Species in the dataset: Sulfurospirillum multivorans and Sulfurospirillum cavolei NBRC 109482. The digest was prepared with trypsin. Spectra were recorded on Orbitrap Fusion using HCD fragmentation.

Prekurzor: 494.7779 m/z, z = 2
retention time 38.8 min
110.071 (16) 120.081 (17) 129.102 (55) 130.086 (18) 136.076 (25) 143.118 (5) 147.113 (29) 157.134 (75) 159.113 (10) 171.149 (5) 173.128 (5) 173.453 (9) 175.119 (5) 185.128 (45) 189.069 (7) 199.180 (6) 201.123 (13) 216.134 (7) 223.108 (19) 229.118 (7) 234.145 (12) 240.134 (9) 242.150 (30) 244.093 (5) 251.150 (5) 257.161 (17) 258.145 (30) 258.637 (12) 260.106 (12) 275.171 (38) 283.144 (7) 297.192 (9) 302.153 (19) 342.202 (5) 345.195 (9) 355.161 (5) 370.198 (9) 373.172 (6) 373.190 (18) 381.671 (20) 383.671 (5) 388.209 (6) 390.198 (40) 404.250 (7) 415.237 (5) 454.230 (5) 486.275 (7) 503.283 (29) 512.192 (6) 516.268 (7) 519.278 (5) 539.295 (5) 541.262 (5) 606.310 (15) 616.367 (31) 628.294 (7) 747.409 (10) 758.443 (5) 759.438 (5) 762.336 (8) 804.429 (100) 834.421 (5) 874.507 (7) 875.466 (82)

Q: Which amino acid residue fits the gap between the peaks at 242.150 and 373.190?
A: A difference of 131.040 is observed; it matches methionine (M), residue mass 131.040.

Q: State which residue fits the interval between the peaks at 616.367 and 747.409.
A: The interval measures 131.042 and matches methionine (M), residue mass 131.040.

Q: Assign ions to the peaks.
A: 129.102 y1-H2O, 130.086 y1-NH3, 147.113 y1, 157.134 a2, 185.128 b2, 189.069 GM internal, 201.123 ID-CO internal, 229.118 ID internal, 242.150 b3, 244.093 DQ internal, 257.161 y2-H2O, 258.145 y2-NH3, 260.106 AGM internal, 275.171 y2, 302.153 GML internal, 342.202 LID internal, 345.195 a4, 373.172 y3-NH3, 373.190 b4, 390.198 y3, 415.237 GMLI internal, 486.275 b5, 503.283 y4, 616.367 y5, 747.409 y6, 804.429 y7, 875.466 y8

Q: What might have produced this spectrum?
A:
1. IAGMLIDQK (99%)

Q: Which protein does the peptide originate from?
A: Lipid A biosynthesis acyltransferase (CFH80_03760, A0A2D3WC41, Sulfurospirillum cavolei), residues 187 to 195; number of other genes with the same peptide: 1.

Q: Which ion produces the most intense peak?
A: The peak at m/z 804.429 is y7: the last 7 residues (GMLIDQK), charge 1+.

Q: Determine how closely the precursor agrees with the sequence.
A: The mass error is -1.1 ppm, as the calculated m/z is 494.7784.

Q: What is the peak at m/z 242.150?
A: The signal at m/z 242.150 corresponds to b3, namely the first 3 residues (IAG), charge 1+.